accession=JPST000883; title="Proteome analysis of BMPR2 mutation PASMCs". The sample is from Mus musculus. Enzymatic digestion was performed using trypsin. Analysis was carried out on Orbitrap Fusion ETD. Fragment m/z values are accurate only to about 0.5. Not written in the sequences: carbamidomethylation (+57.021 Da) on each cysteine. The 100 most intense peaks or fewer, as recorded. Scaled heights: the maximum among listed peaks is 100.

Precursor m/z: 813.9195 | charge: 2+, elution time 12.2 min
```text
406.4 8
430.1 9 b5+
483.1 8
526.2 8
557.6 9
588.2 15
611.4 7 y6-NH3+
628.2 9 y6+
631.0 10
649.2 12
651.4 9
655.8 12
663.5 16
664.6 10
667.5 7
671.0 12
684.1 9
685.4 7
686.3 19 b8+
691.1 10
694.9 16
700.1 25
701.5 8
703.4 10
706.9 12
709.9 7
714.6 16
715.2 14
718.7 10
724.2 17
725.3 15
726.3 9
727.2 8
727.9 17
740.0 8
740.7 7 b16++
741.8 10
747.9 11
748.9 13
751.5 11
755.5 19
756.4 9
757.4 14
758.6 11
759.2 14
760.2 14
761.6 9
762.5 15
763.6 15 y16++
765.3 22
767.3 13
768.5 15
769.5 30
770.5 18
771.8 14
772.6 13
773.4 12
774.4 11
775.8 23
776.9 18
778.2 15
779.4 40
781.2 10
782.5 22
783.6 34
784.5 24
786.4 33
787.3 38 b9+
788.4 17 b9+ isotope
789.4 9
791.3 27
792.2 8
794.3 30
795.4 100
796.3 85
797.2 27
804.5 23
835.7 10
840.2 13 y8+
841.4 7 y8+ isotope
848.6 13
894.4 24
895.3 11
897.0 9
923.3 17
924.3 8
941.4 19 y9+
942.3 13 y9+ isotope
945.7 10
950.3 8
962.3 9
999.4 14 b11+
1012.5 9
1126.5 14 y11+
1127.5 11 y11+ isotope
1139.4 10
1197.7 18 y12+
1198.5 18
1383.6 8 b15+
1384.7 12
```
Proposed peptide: TASAVAGKTPDASPEPK (confident)
Monoisotopic mass: 1625.8261 Da | Matched intensity: 15% | Backbone bonds with an ion: 8 of 16 | Protein match: 26S proteasome non-ATPase regulatory subunit 1 (Psmd1, Q3TXS7) | Observed mass: 1625.824 Da | Order not shown by the fragments: A2-V5, G7-K8, P10-D11, A12-E15